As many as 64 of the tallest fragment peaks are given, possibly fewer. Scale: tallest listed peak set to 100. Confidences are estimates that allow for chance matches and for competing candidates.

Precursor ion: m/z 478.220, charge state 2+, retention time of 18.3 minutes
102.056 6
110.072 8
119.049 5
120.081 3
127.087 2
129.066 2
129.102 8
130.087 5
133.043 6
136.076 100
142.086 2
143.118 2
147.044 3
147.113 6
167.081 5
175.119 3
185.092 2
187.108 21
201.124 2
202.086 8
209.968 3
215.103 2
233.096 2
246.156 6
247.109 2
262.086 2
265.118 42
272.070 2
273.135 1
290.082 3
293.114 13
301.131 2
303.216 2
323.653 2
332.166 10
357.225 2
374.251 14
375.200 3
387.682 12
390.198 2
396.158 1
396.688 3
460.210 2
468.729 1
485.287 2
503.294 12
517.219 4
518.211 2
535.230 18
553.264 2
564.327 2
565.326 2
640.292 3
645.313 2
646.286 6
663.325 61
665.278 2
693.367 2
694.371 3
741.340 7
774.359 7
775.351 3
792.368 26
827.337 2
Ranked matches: {"DVTSYNEK": "98%"}
Modified residues: none | Calculated monoisotopic mass: 954.4294 Da | Bond coverage: 5 of 7 | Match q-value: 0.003 | Source protein: DNA FtsK/SpoIIIE translocase (ftsK, Q18BI9) | Position in protein: 571-578 | Neutral mass: 954.425 Da
Ion assignments:
136.076  Y immonium
187.108  a2
129.102  y1-H2O
741.340  y6
147.113  y1
102.056  E immonium
130.087  y1-NH3
640.292  y5
390.198  y3
215.103  b2
553.264  y4

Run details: organism=Clostridioides difficile 630. Conditions of this sample: strain: 630; material: spores; extract: total spore proteins, urea 8 M. Digestion enzyme: trypsin. Instrument: Q Exactive HF (fragmentation by HCD).